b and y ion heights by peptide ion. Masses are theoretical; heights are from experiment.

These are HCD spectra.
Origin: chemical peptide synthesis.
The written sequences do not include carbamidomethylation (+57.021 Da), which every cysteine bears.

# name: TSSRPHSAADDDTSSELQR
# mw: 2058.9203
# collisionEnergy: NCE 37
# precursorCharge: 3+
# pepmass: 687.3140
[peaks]
  175.12|42.0 [y1]
  189.09|25.0 [b2]
  303.18|17.0 [y2]
  333.67|54.0 [b6 2+]
  377.19|73.0 [b7 2+]
  412.70|34.0 [b8 2+]
  416.26|45.0 [y3]
  432.22|39.0 [b4]
  448.22|13.0 [b9 2+]
  505.74|23.0 [b10 2+]
  529.27|8.0 [b5]
  545.30|24.0 [y4]
  563.25|15.0 [b11 2+]
  620.76|19.0 [b12 2+]
  632.34|68.0 [y5]
  666.33|43.0 [b6]
  719.37|100.0 [y6]
  753.36|12.0 [b7]
  820.42|78.0 [y7]
  824.40|13.0 [b8]
  895.44|7.0 [b9]
  935.44|43.0 [y8]
  936.43|29.0 [y17 2+]
  979.94|7.0 [y18 2+]
  1010.47|10.0 [b10]
  1050.47|34.0 [y9]
  1125.49|7.0 [b11]
  1165.50|35.0 [y10]
  1236.53|23.0 [y11]
  1240.52|10.0 [b12]
  1307.57|11.0 [y12]
  1394.60|6.0 [y13]

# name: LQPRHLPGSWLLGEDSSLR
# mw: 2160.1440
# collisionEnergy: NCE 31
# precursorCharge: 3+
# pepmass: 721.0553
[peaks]
  175.12|6.0 [y1]
  242.15|17.0 [b2]
  373.23|4.0 [b6 2+]
  421.75|1.0 [b7 2+]
  438.72|2.0 [y8 2+]
  450.26|5.0 [b8 2+]
  462.27|19.0 [y4]
  493.78|12.0 [b9 2+]
  495.30|1.0 [b4]
  577.29|12.0 [y5]
  586.82|36.0 [b10 2+]
  632.36|8.0 [b5]
  643.36|29.0 [b11 2+]
  699.90|8.0 [b12 2+]
  706.34|11.0 [y6]
  708.86|9.0 [y13 2+]
  728.41|4.0 [b13 2+]
  745.45|32.0 [b6]
  763.36|100.0 [y7]
  876.44|79.0 [y8]
  899.52|3.0 [b8]
  960.51|27.0 [y17 2+]
  986.55|9.0 [b9]
  989.53|20.0 [y9]
  1172.63|6.0 [b10]
  1175.61|3.0 [y10]
  1262.64|1.0 [y11]
  1285.72|4.0 [b11]
  1319.66|2.0 [y12]

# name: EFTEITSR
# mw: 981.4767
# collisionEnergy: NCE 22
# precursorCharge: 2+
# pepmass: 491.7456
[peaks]
  175.12|3.0 [y1]
  262.15|19.0 [y2]
  277.12|16.0 [b2]
  303.17|1.0 [y5 2+]
  353.69|29.0 [y6 2+]
  363.20|100.0 [y3]
  378.17|3.0 [b3]
  427.22|3.0 [y7 2+]
  476.28|75.0 [y4]
  507.21|2.0 [b4]
  605.33|33.0 [y5]
  706.37|46.0 [y6]
  853.44|1.0 [y7]

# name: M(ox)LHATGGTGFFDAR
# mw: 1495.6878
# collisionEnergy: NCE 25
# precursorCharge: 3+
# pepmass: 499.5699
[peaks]
  175.12|3.0 [y1]
  246.16|47.0 [y2]
  254.63|17.0 [y4 2+]
  328.16|15.0 [y5 2+]
  356.67|5.0 [y6 2+]
  361.18|39.0 [y3]
  393.18|5.0 [b8 2+]
  398.19|5.0 [b3]
  407.20|1.0 [y7 2+]
  421.69|5.0 [b9 2+]
  469.22|4.0 [b4]
  508.25|100.0 [y4]
  570.27|6.0 [b5]
  627.29|5.0 [b6]
  655.32|32.0 [y5]
  684.31|18.0 [b7]
  712.34|30.0 [y6]
  785.36|10.0 [b8]
  842.38|41.0 [b9]
  989.45|11.0 [b10]

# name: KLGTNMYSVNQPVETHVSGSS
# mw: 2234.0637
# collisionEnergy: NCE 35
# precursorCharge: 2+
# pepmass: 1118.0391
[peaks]
  242.19|15.6 [b2]
  299.21|13.3 [b3]
  400.26|13.3 [b4]
  436.20|11.1 [y5]
  514.30|15.6 [b5]
  564.27|62.2 [y11 2+]
  573.26|100.0 [y6]
  618.81|28.9 [b11 2+]
  645.34|35.5 [b6]
  667.33|13.3 [b12 2+]
  674.31|48.9 [y7]
  716.87|11.1 [b13 2+]
  803.35|22.2 [y8]
  808.40|51.1 [b7]
  861.39|11.1 [y16 2+]
  895.43|37.8 [b8]
  900.44|40.0 [b16 2+]
  949.98|15.6 [b17 2+]
  993.49|13.3 [b18 2+]
  994.50|51.1 [b9]
  999.47|95.6 [y10]
  1108.55|42.2 [b10]
  1236.60|68.9 [b11]
  1241.58|22.2 [y12]
  1427.68|11.1 [y14]

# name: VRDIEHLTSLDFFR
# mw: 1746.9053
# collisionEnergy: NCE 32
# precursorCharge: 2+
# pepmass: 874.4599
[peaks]
  175.12|45.0 [y1]
  256.18|10.0 [b2]
  322.19|7.0 [y2]
  371.20|22.0 [b3]
  469.26|100.0 [y3]
  526.28|4.0 [b9 2+]
  568.30|9.0 [y9 2+]
  613.33|27.0 [b5]
  640.34|28.0 [b11 2+]
  689.36|5.0 [y11 2+]
  713.87|7.0 [b12 2+]
  746.88|4.0 [y12 2+]
  750.39|7.0 [b6]
  784.40|8.0 [y6]
  787.40|6.0 [b13 2+]
  824.93|4.0 [y13 2+]
  863.47|6.0 [b7]
  885.45|17.0 [y7]
  964.52|4.0 [b8]
  998.53|14.0 [y8]
  1135.59|26.0 [y9]
  1164.64|5.0 [b10]
  1264.63|6.0 [y10]
  1279.66|70.0 [b11]
  1377.72|14.0 [y11]
  1492.74|18.0 [y12]
  1573.80|9.0 [b13]

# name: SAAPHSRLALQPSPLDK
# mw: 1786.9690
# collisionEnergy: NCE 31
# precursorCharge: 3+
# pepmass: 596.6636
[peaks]
  147.11|26.0 [y1]
  159.08|70.0 [b2]
  230.11|20.0 [b3]
  262.14|26.0 [y2]
  327.17|3.0 [b4]
  328.68|16.0 [y6 2+]
  354.18|5.0 [b7 2+]
  375.22|3.0 [y3]
  410.72|9.0 [b8 2+]
  446.24|18.0 [b9 2+]
  464.23|3.0 [b5]
  472.28|40.0 [y4]
  502.79|14.0 [b10 2+]
  559.31|10.0 [y5]
  566.81|33.0 [b11 2+]
  615.34|2.0 [b12 2+]
  619.37|3.0 [y11 2+]
  656.36|79.0 [y6]
  658.86|10.0 [b13 2+]
  662.88|37.0 [y12 2+]
  707.38|8.0 [b14 2+]
  731.41|40.0 [y13 2+]
  763.93|2.0 [b15 2+]
  779.94|100.0 [y14 2+]
  784.42|4.0 [y7]
  815.46|26.0 [y15 2+]
  820.44|2.0 [b8]
  821.44|3.0 [b16 2+]
  850.98|3.0 [y16 2+]
  891.48|8.0 [b9]
  897.50|5.0 [y8]
  968.54|1.0 [y9]
  1004.56|12.0 [b10]
  1132.62|11.0 [b11]
  1413.76|1.0 [b14]